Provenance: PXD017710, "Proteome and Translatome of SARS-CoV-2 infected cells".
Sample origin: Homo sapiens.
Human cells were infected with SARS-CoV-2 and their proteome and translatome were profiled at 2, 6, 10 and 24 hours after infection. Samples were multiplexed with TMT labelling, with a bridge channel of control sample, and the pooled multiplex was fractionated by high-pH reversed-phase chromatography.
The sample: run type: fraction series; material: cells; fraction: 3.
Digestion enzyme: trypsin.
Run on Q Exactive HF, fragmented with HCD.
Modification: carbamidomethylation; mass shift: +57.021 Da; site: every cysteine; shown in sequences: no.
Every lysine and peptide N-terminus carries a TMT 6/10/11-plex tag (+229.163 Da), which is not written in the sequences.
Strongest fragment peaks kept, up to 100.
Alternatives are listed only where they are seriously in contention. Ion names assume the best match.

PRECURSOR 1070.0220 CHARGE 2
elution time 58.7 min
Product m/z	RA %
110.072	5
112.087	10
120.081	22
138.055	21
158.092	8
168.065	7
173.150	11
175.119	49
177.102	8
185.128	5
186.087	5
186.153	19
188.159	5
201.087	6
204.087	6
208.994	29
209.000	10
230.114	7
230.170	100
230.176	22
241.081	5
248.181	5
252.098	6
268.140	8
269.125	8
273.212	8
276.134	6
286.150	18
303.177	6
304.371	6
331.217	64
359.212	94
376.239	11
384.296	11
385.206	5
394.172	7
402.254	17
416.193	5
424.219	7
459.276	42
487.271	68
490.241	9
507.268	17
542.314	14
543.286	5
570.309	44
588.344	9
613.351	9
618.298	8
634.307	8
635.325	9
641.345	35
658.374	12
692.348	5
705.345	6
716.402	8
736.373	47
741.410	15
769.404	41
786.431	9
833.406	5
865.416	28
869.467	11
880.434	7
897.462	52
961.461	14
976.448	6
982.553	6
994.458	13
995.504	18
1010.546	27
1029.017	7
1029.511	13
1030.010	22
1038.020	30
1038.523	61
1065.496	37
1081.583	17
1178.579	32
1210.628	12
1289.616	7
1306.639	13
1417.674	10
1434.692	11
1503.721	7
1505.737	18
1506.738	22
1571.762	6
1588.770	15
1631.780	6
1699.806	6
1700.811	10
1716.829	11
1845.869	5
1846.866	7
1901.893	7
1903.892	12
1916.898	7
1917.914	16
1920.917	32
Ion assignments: y1 = 175.12; y2 = 303.18; y4 = 507.27; y5 = 635.33; y6 = 736.37; y7 = 865.42; y8 = 994.46; y9 = 1065.50; y10 = 1178.58; y11 = 1306.64; y12 = 1434.69; y13 = 1505.74; b1 = 359.21; b2 = 487.27; b3 = 634.31; b4 = 705.35; b5 = 833.41; b6 = 961.46; y1-17 = 158.09; y2-17 = 286.15; y4-17 = 490.24; y5-17 = 618.30; y8-18 = 976.45; y11-17 = 1289.62; y12-17 = 1417.67; y14-64 = 1588.77; y15-64 = 1716.83; b3-64 = 570.31; b4-64 = 641.35; b5-64 = 769.40; b6-64 = 897.46; b7-64 = 1010.55; b8-64 = 1081.58; b9-64 = 1210.63; a1 = 331.22; a2 = 459.28; precursor-64(2+) = 1038.02; imm R-17 = 112.09; imm F = 120.08; cleaved tag = 230.17; precursor-64(2+) isotope = 1038.52; y13 isotope = 1506.74
Likeliest peptide: EQM[+15.9949]AQQLAEETQGFQR - secure
Chemical formula: C86[13C]4H144N25[15N]O32S
Mass error: +1.4 ppm
Share of listed intensity explained: 66%
Cleavages seen: 14 of 15
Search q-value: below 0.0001
Source protein: Plectin (PLEC, Q15149)
Residues: 2488-2503
Protein's organism: Homo sapiens
Observed mass: 2138.029 Da